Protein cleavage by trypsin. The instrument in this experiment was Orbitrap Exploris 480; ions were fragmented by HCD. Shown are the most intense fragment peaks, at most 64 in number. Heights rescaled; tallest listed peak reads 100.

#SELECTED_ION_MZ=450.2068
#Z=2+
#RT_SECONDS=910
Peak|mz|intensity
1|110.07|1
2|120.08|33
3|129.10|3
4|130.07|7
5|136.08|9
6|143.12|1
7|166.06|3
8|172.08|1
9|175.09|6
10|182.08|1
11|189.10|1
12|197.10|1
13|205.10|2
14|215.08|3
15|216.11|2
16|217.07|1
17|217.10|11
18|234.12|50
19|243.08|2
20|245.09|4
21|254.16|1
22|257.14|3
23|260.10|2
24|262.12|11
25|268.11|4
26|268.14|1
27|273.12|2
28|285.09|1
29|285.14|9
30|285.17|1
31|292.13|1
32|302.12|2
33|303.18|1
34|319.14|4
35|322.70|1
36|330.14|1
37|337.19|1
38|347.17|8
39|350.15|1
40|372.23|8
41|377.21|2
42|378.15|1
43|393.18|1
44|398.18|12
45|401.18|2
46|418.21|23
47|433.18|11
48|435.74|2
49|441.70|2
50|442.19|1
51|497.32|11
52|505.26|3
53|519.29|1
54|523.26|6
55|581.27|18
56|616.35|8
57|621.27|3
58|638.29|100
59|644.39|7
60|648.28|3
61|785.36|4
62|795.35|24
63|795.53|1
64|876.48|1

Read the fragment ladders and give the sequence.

The precursor at m/z 450.2068 with charge 2+ has a neutral mass of 898.399 Da.

y series, read from the C-terminus, beginning at water plus a proton (19.018):
y? 347.17: +328.15 = a gap, left open
y? 418.21: +71.04 = A
y? 581.27: +163.06 = Y
y? 638.29: +57.02 = G
y? 785.36: +147.07 = F
Spacing between the final y ion and MH+: 114.05 = N

b ladder (N-terminus first), start = proton (1.007):
b2 262.12: +261.11 = perhaps F + N (order unknown)
b3 319.14: +57.02 = G

The steps fix NFGYA[328.15 Da], where a mass stands for residues that they leave open.

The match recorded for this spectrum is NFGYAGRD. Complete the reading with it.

- GRD: calculated 328.150, observed 328.15
Total: 898.393 Da calculated, 898.399 Da from the precursor.

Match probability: 99%
What each peak is:
347.17  y3
418.21  y4
581.27  y5
638.29  y6
785.36  y7
393.18  y7(2+)
262.12  b2
319.14  b3
273.12  y2-NH3
330.14  y3-NH3
401.18  y4-NH3
621.27  y6-NH3
245.09  b2-NH3
302.12  b3-NH3
234.12  a2
441.70  p-NH3(2+)
205.10  int(FG)
292.13  int(GYA)
120.08  imm(F)
136.08  imm(Y)